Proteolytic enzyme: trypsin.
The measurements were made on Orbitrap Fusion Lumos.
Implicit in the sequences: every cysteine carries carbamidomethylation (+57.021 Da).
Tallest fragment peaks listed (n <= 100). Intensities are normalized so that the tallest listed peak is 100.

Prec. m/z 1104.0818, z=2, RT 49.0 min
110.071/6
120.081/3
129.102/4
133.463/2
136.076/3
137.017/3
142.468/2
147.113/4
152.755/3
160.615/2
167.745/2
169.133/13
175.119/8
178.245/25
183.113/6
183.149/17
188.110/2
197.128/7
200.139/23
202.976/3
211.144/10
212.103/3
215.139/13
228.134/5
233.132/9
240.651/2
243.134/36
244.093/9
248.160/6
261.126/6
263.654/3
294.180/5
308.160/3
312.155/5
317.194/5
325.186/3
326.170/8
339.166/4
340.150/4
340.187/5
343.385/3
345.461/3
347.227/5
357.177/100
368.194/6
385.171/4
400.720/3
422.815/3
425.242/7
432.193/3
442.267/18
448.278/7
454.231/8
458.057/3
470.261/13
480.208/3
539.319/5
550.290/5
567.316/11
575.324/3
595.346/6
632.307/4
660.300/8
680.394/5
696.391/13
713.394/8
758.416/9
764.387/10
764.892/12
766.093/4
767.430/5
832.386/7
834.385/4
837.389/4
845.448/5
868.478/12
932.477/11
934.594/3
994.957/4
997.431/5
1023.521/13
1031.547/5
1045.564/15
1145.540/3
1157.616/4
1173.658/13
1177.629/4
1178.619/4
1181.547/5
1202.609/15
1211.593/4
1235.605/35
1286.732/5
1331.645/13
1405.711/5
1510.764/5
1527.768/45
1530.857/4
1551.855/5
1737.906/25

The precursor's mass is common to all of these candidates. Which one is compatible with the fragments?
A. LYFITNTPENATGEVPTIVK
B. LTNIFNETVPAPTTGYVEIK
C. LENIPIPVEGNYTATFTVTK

C fits best. b and y ions with a match: 1 for A, 3 for B and 19 for C.

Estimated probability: 99%
Interpreted peaks: 120.081 (immonium F); 129.102 (y1-H2O); 136.076 (immonium Y); 147.113 (y1); 169.133 (internal PV-CO); 183.149 (internal IP-CO); 197.128 (internal PV); 200.139 (internal NI-CO); 211.144 (internal IP); 215.139 (a2); 228.134 (internal NI); 243.134 (b2); 244.093 (internal EN); 248.160 (y2); 308.160 (internal PVE-H2O); 325.186 (internal NIP); 326.170 (internal PVE); 339.166 (b3-H2O); 340.150 (b3-NH3); 347.227 (y3); 357.177 (b3); 442.267 (a4); 448.278 (y4); 454.231 (internal ENIP); 470.261 (b4); 539.319 (a5); 550.290 (b5-NH3); 567.316 (b5); 595.346 (y5); 660.300 (internal PVEGNY); 680.394 (b6); 696.391 (y6); 764.387 (y14++); 764.892 (y14++ iso1); 767.430 (y7); 868.478 (y8); 1031.547 (y9); 1045.564 (b10-NH3); 1202.609 (y11); 1331.645 (y12); 1527.768 (y14); 1737.906 (y16)
Probable second peptide in the scan: M(ox)INGIGLFCHEFSHTM(ox)GLPDFYPIADAAR, charge 3, m/z 1104.85; its peaks: 175.119 (y1); 261.126 (b2); 317.194 (y3); 432.193 (b4); 713.394 (y7); 1023.521 (y9); 1235.605 (y11); 1405.711 (y13)